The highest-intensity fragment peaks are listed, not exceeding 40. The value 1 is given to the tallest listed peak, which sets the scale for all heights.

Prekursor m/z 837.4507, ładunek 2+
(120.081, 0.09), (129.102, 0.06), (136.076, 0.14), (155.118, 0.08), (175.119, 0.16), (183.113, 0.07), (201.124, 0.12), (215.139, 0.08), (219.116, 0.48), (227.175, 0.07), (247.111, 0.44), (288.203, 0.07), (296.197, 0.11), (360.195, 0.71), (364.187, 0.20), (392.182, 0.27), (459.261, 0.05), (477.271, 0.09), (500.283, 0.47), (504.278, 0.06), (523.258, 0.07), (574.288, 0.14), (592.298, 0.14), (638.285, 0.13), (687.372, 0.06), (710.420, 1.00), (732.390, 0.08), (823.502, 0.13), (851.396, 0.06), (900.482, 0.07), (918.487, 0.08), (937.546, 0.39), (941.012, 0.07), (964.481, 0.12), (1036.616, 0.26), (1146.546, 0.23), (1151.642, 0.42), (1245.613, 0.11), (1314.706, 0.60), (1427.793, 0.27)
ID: M[Oxidation]VLYDVNIPIPVER
Match probability: 0.99
Close rivals: -
Chemical formula: C76H124N18O22S
Calculated mass: 1672.8858 Da
Organism: Drosophila melanogaster
Precursor neutral mass: 1672.887 Da
Stretches of unproven order: M1-V2, P9-I10, P11-E13
Annotated peaks: 136.076 imm(Y), 175.119 y1, 183.113 b2-CH4SO, 219.116 a2, 247.111 b2, 296.197 b3-CH4SO, 360.195 b3, 392.182 internal LYD, 459.261 b4-CH4SO, 500.283 y4, 523.258 b4, 574.288 b5-CH4SO, 638.285 b5, 710.420 y6, 823.502 y7, 851.396 b7, 900.482 b8-CH4SO, 937.546 y8, 964.481 b8, 1036.616 y9, 1151.642 y10, 1314.706 y11, 1427.793 y12
Likely interfering peptide: TAEQVC[Nethylmaleimide]SVLDSLER/2 at m/z 837.90, with 504.278 y4, 732.390 y6, 918.487 y8, 1146.546 y9, 1245.613 y10

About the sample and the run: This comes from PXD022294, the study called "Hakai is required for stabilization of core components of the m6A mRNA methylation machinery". organism=Drosophila melanogaster. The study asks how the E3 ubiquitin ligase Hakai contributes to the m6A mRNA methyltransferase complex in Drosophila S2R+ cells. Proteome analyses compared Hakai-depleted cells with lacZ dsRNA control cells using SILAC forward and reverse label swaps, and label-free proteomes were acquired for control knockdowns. Experimental condition: strain: S2R+; material: cells; genotype: control knockdown (lacZ dsRNA). Digestion of the proteins employed trypsin. Acquired on Q Exactive Plus with HCD.